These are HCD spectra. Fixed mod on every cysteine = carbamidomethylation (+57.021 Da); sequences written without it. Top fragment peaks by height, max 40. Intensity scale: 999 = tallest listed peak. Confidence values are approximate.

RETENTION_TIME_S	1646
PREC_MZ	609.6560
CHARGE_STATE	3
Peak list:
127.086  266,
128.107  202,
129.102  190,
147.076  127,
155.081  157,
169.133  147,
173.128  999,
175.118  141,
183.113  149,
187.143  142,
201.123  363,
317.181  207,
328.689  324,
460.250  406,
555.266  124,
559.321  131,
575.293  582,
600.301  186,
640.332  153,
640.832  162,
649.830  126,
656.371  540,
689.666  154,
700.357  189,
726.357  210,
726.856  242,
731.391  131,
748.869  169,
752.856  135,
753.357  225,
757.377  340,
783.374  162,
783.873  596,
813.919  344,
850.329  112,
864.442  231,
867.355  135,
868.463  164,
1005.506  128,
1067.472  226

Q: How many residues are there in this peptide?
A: It has 16 residues.

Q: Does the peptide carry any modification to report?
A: No reportable modification.

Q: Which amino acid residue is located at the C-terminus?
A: Glutamine, i.e. Q.

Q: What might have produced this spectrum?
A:
1. VTLNTVGHHHRPPPHQ, very strong, 99%

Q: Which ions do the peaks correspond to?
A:
y1: 147.076
y5: 575.293
y6: 731.391
y8: 1005.506
y10++: 600.301
y11++: 649.830
y12++: 700.357
y13++: 757.377
y14++: 813.919
y15++: 864.442
b2: 201.123
y13-NH3++: 748.869
b2-H2O: 183.113
a2: 173.128

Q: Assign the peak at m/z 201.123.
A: m/z: 201.123 | Ion: b2 | Description: the first 2 residues (VT), charge 1+